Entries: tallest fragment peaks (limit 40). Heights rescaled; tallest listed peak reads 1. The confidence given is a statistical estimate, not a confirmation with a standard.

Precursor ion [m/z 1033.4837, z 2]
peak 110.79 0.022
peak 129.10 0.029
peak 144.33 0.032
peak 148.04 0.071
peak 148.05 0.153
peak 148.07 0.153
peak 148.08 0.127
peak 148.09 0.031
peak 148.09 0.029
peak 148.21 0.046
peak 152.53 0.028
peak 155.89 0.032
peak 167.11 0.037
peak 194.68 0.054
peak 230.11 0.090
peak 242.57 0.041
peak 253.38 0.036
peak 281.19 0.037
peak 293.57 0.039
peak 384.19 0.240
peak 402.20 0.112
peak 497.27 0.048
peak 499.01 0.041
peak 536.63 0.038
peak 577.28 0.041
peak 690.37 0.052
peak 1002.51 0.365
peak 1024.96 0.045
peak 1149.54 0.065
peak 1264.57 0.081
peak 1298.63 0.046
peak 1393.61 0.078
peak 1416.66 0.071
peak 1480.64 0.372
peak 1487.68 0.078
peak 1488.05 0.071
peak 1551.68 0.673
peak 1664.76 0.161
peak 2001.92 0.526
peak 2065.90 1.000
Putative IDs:
#1 TQTAIASEDM(ox)PNTLTEAEK, secure, 99%
Modifications: oxidation on M10; Elemental formula: C84H140N22O36S; Monoisotopic mass: 2064.9521 Da; Error: +0.3 ppm; Intensity explained: 48%; Cleavages seen: 10 of 18; Protein match: Spectrin beta chain, non-erythrocytic 1 (Sptbn1, Q62261); Taxon: Mus musculus; Measured neutral mass: 2064.953 Da
Peak identities:
y1-H2O+ 129.10
b2+ 230.11
b4-H2O+ 384.19
b4+ 402.20
b5-H2O+ 497.27
y5+ 577.28
y6+ 690.37
y9+ 1002.51
precursor-NH3++ 1024.96
y10+ 1149.54
y11+ 1264.57
y12+ 1393.61
y13+ 1480.64
y14-CH4SO+ 1487.68
y14+ 1551.68
y15+ 1664.76

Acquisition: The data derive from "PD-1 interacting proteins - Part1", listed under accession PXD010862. The biological material was derived from Mus musculus. The study identifies proteins interacting with the coinhibitory receptor PD-1 in primary mouse CD4+ effector T cells by affinity purification of endogenously Twin-Strep-tagged PD-1 followed by mass spectrometry. Cells from PD-1-OST knock-in mice and from wild-type control mice were left unstimulated or treated with pervanadate for 2, 5 or 15 min, in three independent biological replicates. Recorded for this sample: material: CD4+ effector T cells; extract: Strep-Tactin affinity purification of PD-1 complexes. The digest was prepared with trypsin. Measured on Orbitrap Fusion Lumos. Charge deconvolution was applied to those fragments whose charge was readable.